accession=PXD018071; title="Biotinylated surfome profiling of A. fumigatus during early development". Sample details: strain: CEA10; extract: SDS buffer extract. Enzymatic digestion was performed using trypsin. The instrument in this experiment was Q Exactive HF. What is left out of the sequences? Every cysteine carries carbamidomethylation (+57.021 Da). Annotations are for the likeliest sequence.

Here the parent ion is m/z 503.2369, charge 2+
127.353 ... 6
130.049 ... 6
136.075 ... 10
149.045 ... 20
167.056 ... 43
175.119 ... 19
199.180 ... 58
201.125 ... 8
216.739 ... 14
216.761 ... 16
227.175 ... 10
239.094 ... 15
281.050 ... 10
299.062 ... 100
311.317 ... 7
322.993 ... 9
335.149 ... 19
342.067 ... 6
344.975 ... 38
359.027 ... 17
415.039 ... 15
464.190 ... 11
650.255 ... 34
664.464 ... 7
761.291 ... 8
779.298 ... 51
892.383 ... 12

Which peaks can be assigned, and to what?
{"y1": 175.119, "y2": 335.149, "y3": 464.190, "y5": 650.255, "y6": 779.298, "y7": 892.383, "b2": 227.175, "y6-H2O": 761.291, "a2": 199.180}

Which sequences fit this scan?
LLEGEECR (confidence 99%)